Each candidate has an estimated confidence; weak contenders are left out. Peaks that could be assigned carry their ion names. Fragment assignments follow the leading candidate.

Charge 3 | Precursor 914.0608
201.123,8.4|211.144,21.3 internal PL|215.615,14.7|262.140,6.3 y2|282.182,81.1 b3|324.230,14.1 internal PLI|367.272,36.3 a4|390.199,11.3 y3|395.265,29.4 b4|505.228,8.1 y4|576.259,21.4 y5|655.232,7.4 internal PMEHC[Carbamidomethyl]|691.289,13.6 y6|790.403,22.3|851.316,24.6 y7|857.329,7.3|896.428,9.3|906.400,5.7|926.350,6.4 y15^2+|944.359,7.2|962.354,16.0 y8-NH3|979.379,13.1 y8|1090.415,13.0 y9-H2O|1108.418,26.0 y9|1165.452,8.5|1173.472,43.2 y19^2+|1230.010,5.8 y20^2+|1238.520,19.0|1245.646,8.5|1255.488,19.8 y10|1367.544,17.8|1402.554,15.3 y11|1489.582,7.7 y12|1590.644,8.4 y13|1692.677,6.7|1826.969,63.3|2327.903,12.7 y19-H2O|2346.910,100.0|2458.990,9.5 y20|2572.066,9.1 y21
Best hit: APLIPMEHC[Carbamidomethyl]TTSFFEQC[Carbamidomethyl]DADQDK, 99%
Modified residues: carbamidomethylation on C9 and carbamidomethylation on C17
Monoisotopic mass: 2739.1615 Da
Error: -0.3 ppm
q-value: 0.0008
Taxon: Danio rerio
Order taken from the database: A1-P2, P5-H8, C9-T10, D22-K23

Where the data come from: This sample is of Danio rerio origin. Recorded for this sample: material: regenerating mandible tissue. The peptides come from proteins digested with trypsin. The experiment used Q Exactive HF as its mass spectrometer. Fragment m/z values are singly charged equivalents where a charge could be assigned, and as recorded otherwise.